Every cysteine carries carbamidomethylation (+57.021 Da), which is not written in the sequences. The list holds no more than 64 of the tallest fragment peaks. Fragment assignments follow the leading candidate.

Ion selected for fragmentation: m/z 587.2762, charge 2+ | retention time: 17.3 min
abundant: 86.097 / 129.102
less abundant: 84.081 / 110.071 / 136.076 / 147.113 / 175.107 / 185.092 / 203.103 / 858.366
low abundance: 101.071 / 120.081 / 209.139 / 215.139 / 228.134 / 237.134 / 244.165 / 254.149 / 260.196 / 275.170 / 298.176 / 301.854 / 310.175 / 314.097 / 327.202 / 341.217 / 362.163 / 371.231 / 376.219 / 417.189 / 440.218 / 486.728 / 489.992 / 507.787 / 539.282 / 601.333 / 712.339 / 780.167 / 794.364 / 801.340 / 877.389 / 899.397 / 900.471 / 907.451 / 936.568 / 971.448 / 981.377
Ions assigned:
ion	m/z
K-NH3 immonium	84.08
L/I immonium	86.10
Q immonium	101.07
y1-H2O	129.10
Y immonium	136.08
y1	147.11
a2	175.11
b2-H2O	185.09
b2	203.10
TL internal	215.14
y2	275.17
b3-H2O	298.18
y3	376.22
y4	539.28
y7-CH4SO	794.36
y6	801.34
y7	858.37
y8-CH4SO	907.45
y8	971.45
Sequences that fit:
- TTLGM(+15.99)DYTQK (0.99)
Modified residues: oxidation on M5
Chemical formula: C49H80N12O19S
Monoisotopic mass: 1172.5383 Da
Precursor error: -0.4 ppm
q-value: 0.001
Stretches of unproven order: M5-D6

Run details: Cleavage enzyme: trypsin. MS/MS acquired on Q Exactive HF.